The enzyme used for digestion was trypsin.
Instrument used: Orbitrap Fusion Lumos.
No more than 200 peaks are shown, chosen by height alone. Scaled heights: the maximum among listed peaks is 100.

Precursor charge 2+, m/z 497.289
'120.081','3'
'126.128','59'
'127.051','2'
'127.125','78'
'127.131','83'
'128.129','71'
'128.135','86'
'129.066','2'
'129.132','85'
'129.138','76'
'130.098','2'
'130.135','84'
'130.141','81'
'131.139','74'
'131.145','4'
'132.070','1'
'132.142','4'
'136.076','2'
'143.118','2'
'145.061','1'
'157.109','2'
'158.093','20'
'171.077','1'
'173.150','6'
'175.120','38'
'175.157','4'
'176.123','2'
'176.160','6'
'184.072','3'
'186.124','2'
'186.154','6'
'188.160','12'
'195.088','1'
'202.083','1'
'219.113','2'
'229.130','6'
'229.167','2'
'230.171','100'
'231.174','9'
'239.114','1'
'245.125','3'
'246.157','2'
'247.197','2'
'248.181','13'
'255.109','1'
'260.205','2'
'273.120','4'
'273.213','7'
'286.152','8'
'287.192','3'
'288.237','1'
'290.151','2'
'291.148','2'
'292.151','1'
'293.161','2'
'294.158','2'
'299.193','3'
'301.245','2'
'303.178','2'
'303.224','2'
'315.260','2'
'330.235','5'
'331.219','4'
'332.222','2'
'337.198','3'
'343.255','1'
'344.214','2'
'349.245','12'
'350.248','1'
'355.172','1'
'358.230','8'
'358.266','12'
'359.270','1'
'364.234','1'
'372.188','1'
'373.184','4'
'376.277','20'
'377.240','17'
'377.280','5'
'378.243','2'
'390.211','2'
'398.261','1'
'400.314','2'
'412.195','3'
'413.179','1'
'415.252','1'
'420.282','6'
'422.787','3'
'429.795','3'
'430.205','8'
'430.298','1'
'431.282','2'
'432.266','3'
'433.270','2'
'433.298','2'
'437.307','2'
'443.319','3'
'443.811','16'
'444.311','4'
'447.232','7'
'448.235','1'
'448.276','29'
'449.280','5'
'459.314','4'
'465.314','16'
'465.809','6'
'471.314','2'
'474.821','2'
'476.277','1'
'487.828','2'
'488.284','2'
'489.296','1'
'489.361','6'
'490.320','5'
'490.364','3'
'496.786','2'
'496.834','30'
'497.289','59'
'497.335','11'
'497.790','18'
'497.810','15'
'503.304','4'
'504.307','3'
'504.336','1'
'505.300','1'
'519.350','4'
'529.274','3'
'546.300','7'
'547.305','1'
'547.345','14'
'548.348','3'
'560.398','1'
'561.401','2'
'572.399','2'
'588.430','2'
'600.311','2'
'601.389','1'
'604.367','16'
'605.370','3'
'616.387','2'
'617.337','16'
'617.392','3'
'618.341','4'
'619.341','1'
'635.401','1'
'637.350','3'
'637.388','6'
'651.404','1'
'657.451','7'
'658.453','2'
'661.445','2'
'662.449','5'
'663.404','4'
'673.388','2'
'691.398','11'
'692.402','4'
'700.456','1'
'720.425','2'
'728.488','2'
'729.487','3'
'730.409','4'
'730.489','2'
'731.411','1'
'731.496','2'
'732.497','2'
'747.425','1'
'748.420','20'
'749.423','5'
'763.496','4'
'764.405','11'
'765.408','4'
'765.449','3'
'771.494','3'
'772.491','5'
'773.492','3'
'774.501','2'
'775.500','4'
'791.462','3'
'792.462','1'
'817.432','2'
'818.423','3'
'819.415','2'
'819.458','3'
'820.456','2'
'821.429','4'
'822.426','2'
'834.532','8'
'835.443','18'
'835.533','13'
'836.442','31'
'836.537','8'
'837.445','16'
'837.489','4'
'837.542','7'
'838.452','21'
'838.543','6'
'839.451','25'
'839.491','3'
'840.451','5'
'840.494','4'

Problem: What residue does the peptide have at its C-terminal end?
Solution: R, arginine.

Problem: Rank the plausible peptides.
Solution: (tmt)-FAVGSGAR
Certainty: 0.99
Could also be: -

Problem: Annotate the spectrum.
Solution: [(120.081, "immonium F"), (126.128, "reporter ion"), (127.125, "reporter ion"), (127.131, "reporter ion"), (128.129, "reporter ion"), (128.135, "reporter ion"), (129.132, "reporter ion"), (129.138, "reporter ion"), (130.135, "reporter ion"), (130.141, "reporter ion"), (131.139, "reporter ion"), (131.145, "reporter ion"), (132.142, "reporter ion iso1"), (157.109, "y1-H2O"), (158.093, "y1-NH3"), (175.120, "y1"), (176.123, "y1 iso1"), (184.072, "internal GSG-H2O"), (202.083, "internal GSG"), (229.130, "y2-NH3"), (230.171, "intact tag"), (231.174, "intact tag iso1"), (246.157, "y2"), (273.120, "internal GSGA"), (286.152, "y3-NH3"), (303.178, "y3"), (349.245, "a1"), (350.248, "a1 iso1"), (373.184, "y4-NH3"), (377.240, "b1"), (378.243, "b1 iso1"), (390.211, "y4"), (420.282, "a2"), (430.205, "y5-NH3"), (447.232, "y5"), (448.235, "y5 iso1"), (448.276, "b2"), (449.280, "b2 iso1"), (488.284, "p-H2O 2+"), (497.289, "p 2+"), (497.790, "p 2+ iso1"), (519.350, "a3"), (529.274, "y6-NH3"), (546.300, "y6"), (547.305, "y6 iso1"), (547.345, "b3"), (548.348, "b3 iso1"), (600.311, "y7-NH3"), (604.367, "b4"), (605.370, "b4 iso1"), (617.337, "y7"), (618.341, "y7 iso1"), (619.341, "y7 iso2"), (663.404, "a5"), (673.388, "b5-H2O"), (691.398, "b5"), (692.402, "b5 iso1"), (720.425, "a6"), (730.409, "b6-H2O"), (731.411, "b6-H2O iso1"), (748.420, "b6"), (749.423, "b6 iso1"), (791.462, "a7"), (792.462, "a7 iso1"), (819.458, "b7"), (820.456, "b7 iso1")]

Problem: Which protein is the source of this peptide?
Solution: Actin-related protein 2/3 complex subunit 1A (Arpc1a, Q9R0Q6), residues 111 to 118.

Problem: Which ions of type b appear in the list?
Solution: b1, b2, b3, b4, b5, b6 and b7.

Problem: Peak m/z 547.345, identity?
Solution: The peak at m/z 547.345 comes from b3, that is, the first 3 residues (FAV), charge 1+.

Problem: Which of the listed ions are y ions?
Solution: y1, y2, y3, y4, y5, y6 and y7.